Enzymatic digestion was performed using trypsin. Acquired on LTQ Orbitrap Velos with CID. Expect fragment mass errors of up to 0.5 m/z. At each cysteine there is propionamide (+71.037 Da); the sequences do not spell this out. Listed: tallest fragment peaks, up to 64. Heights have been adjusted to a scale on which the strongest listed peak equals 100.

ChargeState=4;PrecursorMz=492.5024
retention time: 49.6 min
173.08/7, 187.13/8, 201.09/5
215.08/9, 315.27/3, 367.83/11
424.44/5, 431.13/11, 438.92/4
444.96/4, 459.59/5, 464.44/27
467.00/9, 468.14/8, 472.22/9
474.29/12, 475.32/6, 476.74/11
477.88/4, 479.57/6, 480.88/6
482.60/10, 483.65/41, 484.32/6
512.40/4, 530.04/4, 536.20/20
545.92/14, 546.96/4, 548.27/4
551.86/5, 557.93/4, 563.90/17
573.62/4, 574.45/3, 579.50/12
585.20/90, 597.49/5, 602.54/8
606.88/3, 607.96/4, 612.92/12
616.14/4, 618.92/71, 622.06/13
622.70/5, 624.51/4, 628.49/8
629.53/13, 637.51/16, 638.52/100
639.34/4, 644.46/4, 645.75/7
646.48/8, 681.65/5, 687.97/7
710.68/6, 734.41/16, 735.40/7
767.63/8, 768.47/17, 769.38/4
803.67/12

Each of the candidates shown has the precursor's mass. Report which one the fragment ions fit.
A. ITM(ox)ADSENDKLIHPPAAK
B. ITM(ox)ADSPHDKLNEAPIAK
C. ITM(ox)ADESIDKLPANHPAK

It's C: ITM(ox)ADESIDKLPANHPAK.

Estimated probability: 0.99
What each peak is:
m/z 315.27: y3
m/z 734.41: y7
m/z 367.83: y7(2+)
m/z 545.92: y10(2+)
m/z 602.54: y11(2+)
m/z 431.13: y12(3+)
m/z 474.29: y13(3+)
m/z 803.67: y15(2+)
m/z 536.20: y15(3+)
m/z 585.20: y16(3+)
m/z 618.92: y17(3+)
m/z 215.08: b2
m/z 187.13: a2
m/z 637.51: y6 or y12-17(2+)
m/z 735.40: y7+i